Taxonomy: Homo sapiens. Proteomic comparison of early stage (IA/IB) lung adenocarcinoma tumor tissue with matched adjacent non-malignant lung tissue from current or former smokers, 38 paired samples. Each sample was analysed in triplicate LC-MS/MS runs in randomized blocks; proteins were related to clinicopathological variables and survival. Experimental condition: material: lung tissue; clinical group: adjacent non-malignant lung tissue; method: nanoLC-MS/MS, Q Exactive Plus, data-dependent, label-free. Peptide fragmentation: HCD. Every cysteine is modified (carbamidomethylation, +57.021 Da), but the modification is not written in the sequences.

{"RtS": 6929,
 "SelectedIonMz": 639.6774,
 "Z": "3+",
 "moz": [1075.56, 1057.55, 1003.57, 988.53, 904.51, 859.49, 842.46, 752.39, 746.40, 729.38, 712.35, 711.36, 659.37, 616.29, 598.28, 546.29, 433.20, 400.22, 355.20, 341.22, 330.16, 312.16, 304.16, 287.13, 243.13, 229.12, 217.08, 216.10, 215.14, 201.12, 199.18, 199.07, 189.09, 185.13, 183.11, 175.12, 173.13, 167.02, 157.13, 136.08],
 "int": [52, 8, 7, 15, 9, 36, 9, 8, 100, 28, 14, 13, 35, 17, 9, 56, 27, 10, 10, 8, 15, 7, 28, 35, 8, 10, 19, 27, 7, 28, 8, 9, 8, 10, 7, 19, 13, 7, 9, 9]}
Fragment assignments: AI-CO internal (157.13), IS-CO internal (173.13), y1 (175.12), IS-H2O internal (183.11), AI internal (185.13), TD-CO internal (189.09), b2-NH3 (199.07), IS internal (201.12), IT internal (215.14), b2 (216.10), TD internal (217.08), DL internal (229.12), EL internal (243.13), b3 (287.13), y2 (304.16), ITD-H2O internal (312.16), ITD internal (330.16), b4 (400.22), y3 (433.20), y4 (546.29), b6-H2O (598.28), b6 (616.29), y5 (659.37), b7-H2O (711.36), b7-NH3 (712.35), b7 (729.38), y6 (746.40), b8 (842.46), y7 (859.49), y8 (988.53), y9-H2O (1057.55), y9 (1075.56)
Peptide call: TNAITDLISELSLLEER
Estimated confidence: almost certain
Intensity explained: 91% | Backbone bonds with an ion: 14 of 16 | Neutral mass: 1916.010 Da | Stretches of unproven order: T1-N2, T5-D6